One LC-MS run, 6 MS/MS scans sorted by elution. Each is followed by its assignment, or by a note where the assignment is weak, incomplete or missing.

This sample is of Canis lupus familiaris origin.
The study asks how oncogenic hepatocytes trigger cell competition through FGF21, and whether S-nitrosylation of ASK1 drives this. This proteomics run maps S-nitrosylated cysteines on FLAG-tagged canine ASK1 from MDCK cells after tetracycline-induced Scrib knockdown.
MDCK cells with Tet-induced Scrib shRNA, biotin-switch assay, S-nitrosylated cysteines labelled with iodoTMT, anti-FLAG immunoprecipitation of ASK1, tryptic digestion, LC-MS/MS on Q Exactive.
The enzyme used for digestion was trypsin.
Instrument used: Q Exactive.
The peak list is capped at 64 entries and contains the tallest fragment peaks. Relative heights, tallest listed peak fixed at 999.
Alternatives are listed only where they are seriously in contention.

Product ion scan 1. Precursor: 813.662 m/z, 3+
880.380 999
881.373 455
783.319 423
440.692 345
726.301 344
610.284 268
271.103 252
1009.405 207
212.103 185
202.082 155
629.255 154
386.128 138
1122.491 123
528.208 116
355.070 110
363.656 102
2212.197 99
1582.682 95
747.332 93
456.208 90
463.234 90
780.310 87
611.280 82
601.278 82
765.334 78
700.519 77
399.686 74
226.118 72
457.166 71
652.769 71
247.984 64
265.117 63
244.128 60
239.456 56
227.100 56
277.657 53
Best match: GTAYEDKEDLSSNC[+45.9877]PGPTAADHD [good]
Peak labels: internal-SN = 202.082 | b3-H2O = 212.103 | internal-DK = 244.128 | y2 = 271.103 | y7++ = 363.656 | y3 = 386.128 | y9++ = 440.692 | internal-PTAAD = 456.208 | y4 = 457.166 | y5 = 528.208 | y6 = 629.255 | y7 = 726.301 | b7-H2O = 747.332 | b7 = 765.334 | b14++ = 780.310 | y8 = 783.319 | y9 = 880.380 | b9 = 1009.405 | b10 = 1122.491

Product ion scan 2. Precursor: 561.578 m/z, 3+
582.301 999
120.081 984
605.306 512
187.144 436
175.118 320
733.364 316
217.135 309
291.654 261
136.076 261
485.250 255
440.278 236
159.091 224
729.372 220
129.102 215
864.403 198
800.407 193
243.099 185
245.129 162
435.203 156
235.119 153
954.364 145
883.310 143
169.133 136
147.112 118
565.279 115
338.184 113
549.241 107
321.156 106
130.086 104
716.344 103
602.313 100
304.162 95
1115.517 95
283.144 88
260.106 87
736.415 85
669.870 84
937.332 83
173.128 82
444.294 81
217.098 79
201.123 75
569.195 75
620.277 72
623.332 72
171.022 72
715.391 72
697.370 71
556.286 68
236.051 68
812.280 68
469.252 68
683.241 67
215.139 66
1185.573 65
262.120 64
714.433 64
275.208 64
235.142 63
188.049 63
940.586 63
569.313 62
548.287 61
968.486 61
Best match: NC[+45.9877]PHANEAAFPFYR [good]
Peak labels: imm. F = 120.081 | imm. Y = 136.076 | y1 = 175.118 | internal-FP-CO = 217.135 | internal-PH = 235.119 | a2 = 236.051 | internal-FP = 245.129 | y4-NH3++ = 283.144 | y4++ = 291.654 | y2-NH3 = 321.156 | y2 = 338.184 | y3 = 485.250 | internal-PHANE = 549.241 | y4-NH3 = 565.279 | b5 = 569.195 | y4 = 582.301 | internal-PHANEA = 620.277 | b6 = 683.241 | y5 = 729.372 | y6 = 800.407 | b7 = 812.280 | b8 = 883.310 | b9-NH3 = 937.332 | b9 = 954.364 | y10 = 1185.573

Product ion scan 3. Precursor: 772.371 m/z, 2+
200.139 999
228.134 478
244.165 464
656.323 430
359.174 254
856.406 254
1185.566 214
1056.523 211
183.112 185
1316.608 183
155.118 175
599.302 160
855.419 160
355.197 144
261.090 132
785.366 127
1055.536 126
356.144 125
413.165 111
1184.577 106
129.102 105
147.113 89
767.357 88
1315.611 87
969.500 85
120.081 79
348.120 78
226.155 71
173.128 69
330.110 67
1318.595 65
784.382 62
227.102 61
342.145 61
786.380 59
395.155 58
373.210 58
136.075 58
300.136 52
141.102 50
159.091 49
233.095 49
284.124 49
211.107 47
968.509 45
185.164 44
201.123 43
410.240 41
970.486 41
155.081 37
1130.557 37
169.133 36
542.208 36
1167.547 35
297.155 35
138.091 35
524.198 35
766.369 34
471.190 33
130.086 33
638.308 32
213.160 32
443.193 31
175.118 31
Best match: NLMESLAQ[Deamidated]GPEEPK [tentative]; NLMESLAQGPEEPK selected as M+1 [speculative]
Peak labels (first sequence): y1-H2O = 129.102 | y1-NH3 = 130.086 | y1 = 147.113 | internal-GP = 155.081 | internal-SL-CO = 173.128 | internal-SL-H2O = 183.112 | a2 = 200.139 | internal-SL = 201.123 | b2-NH3 = 211.107 | y2-H2O = 226.155 | internal-PE = 227.102 | b2 = 228.134 | internal-ME-CO = 233.095 | y2 = 244.165 | internal-ME = 261.090 | internal-Q[Deamidated]GP = 284.124 | internal-MES-H2O = 330.110 | b3-NH3 = 342.145 | internal-MES = 348.120 | y3-H2O = 355.197 | internal-PEE = 356.144 | b3 = 359.174 | y3 = 373.210 | internal-Q[Deamidated]GPE = 413.165 | b4-NH3 = 471.190 | y5 = 599.302 | y6-H2O = 638.308 | y6 = 656.323 | y7-H2O = 767.357 | y7 = 785.366 | y8 = 856.406 | y10 = 1056.523 | y11-H2O = 1167.547 | y11 = 1185.566 | y12 = 1316.608

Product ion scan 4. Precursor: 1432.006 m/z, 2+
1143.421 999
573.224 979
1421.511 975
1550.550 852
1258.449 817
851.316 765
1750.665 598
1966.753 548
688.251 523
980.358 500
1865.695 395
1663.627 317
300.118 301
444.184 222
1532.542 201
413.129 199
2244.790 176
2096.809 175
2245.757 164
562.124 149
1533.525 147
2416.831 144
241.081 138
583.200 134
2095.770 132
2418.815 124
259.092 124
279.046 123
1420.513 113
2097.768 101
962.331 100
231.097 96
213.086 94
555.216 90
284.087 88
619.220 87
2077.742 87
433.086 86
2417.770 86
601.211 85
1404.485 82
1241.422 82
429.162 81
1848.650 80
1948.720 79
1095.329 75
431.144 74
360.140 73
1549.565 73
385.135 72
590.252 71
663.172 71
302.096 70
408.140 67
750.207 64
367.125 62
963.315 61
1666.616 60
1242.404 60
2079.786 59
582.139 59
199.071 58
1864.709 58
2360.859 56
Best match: STEEGDC[+45.9877]ETDSLEYDYEYDEN[-17.0265]GDR [speculative]
Peak labels: internal-TE-H2O = 213.086 | internal-TE = 231.097 | internal-EE-H2O = 241.081 | internal-EE = 259.092 | internal-C[+45.9877]E = 279.046 | internal-EN[-17.0265]G = 284.087 | b3-H2O = 300.118 | internal-EGD = 302.096 | internal-TEE = 360.140 | internal-EYD = 408.140 | b4-H2O = 429.162 | internal-EEGD = 431.144 | y4 = 444.184 | y5-H2O = 555.216 | y5 = 573.224 | b6-H2O = 601.211 | b6 = 619.220 | y6 = 688.251 | b7-H2O = 750.207 | y7 = 851.316 | y8 = 980.358 | b10-H2O = 1095.329 | y9 = 1143.421 | y10-NH3 = 1241.422 | y10 = 1258.449 | y11-NH3 = 1404.485 | y11 = 1421.511 | y12-H2O = 1532.542 | y12-NH3 = 1533.525 | y12 = 1550.550 | y13 = 1663.627 | y14 = 1750.665 | y15-NH3 = 1848.650 | y15 = 1865.695 | y16-H2O = 1948.720 | y16 = 1966.753 | y17 = 2095.770 | y18 = 2244.790 | y20 = 2416.831

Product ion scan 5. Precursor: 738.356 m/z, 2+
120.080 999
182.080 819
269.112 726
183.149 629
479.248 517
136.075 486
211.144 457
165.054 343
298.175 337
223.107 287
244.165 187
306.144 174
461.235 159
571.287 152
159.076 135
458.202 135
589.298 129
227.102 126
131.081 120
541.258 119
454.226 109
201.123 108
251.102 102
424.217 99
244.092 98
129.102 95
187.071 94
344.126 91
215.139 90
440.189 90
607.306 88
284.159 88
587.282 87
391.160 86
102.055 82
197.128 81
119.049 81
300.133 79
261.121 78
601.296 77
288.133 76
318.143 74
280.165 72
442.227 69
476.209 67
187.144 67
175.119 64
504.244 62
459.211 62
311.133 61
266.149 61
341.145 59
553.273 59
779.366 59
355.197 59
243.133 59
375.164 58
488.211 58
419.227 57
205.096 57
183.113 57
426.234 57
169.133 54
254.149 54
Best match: SAFSTLFGGEPLSY [good]
Modified residues: none | Cleavages seen: 6 of 13 | Termini: one end was not made by the enzyme
Peak labels: imm. E = 102.055 | imm. F = 120.080 | a2 = 131.081 | imm. Y = 136.075 | b2 = 159.076 | y1 = 182.080 | internal-LS-H2O = 183.113 | internal-PL-CO = 183.149 | internal-GE = 187.071 | internal-TL-CO = 187.144 | internal-TL-H2O = 197.128 | internal-LS = 201.123 | internal-FG = 205.096 | internal-PL = 211.144 | internal-TL = 215.139 | internal-EP = 227.102 | internal-GGE = 244.092 | y2-H2O = 251.102 | y2 = 269.112 | internal-PLS-H2O = 280.165 | b3-H2O = 288.133 | internal-PLS = 298.175 | b3 = 306.144 | internal-GGEP = 341.145 | b4-H2O = 375.164 | internal-FGGE = 391.160 | internal-TLFG = 419.227 | y4-H2O = 461.235 | b5-H2O = 476.209 | y4 = 479.248 | b6-H2O = 589.298 | b6 = 607.306

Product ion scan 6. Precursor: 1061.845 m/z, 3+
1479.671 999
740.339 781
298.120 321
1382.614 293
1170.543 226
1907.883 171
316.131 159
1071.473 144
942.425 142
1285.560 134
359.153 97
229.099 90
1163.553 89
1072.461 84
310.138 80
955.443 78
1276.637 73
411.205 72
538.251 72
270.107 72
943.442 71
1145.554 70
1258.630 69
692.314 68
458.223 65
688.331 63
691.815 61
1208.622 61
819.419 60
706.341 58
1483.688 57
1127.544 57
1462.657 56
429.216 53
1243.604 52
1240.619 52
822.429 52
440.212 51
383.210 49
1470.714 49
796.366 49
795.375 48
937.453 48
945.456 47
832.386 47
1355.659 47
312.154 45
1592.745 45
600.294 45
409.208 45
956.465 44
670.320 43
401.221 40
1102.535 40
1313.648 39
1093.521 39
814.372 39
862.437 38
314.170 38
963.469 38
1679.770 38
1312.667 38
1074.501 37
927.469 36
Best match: GTEAVGSTFLEAIPMSLPPDVEFNRPFLC[+45.9877] [good]
Peak labels: internal-PM = 229.099 | b3-H2O = 270.107 | internal-PMS-H2O = 298.120 | internal-PPD = 310.138 | internal-PDV = 312.154 | internal-LEA = 314.170 | internal-PMS = 316.131 | b4 = 359.153 | internal-PPDV = 409.208 | internal-IPMS = 429.216 | b5-H2O = 440.212 | b5 = 458.223 | internal-PPDVE = 538.251 | y11++ = 691.815 | y11++ 13C = 692.314 | y12++ = 740.339 | y6 = 795.375 | b9-H2O = 832.386 | y7 = 942.425 | b10-H2O = 945.456 | b10 = 963.469 | y8 = 1071.473 | b11-H2O = 1074.501 | b12-H2O = 1145.554 | b12 = 1163.553 | y9 = 1170.543 | b13-H2O = 1258.630 | b13 = 1276.637 | y10 = 1285.560 | b14-H2O = 1355.659 | y11 = 1382.614 | y12-NH3 = 1462.657 | y12 = 1479.671 | y13 = 1592.745 | y14 = 1679.770 | y16 = 1907.883